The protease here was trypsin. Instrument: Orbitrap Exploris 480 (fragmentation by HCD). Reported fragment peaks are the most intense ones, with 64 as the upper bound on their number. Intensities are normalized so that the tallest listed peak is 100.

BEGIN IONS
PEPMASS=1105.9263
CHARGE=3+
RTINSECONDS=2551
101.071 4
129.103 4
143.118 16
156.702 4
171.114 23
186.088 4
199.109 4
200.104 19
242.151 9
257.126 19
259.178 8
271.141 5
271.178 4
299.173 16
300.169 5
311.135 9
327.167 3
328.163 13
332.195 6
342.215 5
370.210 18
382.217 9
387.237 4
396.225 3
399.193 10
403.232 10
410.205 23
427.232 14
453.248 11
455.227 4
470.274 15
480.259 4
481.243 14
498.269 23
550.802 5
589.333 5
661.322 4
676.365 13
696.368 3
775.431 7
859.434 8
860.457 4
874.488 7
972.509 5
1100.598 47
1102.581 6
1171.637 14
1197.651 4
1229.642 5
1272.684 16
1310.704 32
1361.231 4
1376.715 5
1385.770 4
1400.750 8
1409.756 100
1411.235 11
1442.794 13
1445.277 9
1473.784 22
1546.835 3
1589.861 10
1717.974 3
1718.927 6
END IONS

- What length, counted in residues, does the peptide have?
  It contains 33 residues.

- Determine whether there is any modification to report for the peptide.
  No reportable modification.

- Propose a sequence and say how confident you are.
  * AVAQGAPTPESTFVLEKFGLTAPEVVSSVAGQK | 99%

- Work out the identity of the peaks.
  101.07  imm(Q)
129.10  y1-H2O
143.12  a2
171.11  b2
186.09  internal QG
199.11  internal PT
200.10  internal AQ
242.15  b3
257.13  internal AQG
299.17  internal VAQ
327.17  internal GAPT
328.16  internal AQGA
332.20  y3
342.22  a4
370.21  b4
403.23  y4
410.21  b5-NH3
427.23  b5
470.27  a6
480.26  b6-H2O
481.24  b6-NH3
498.27  b6
550.80  y11²⁺
589.33  y6
661.32  internal PESTFV
676.37  y7
696.37  b8
775.43  y8
1100.60  y11
1171.64  y12
1197.65  y23²⁺
1272.68  y13
1310.70  y25²⁺
1361.23  y26²⁺
1385.77  y14
1400.75  y27-H2O²⁺
1409.76  y27²⁺
1442.79  y15
1445.28  y28²⁺
1473.78  y29²⁺
1589.86  y16

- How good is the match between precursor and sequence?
  Using the theoretical m/z of 1105.9206, one obtains an error of +5.2 ppm.

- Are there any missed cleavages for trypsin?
  The missed-cleavage count is 1, with no cut after K17.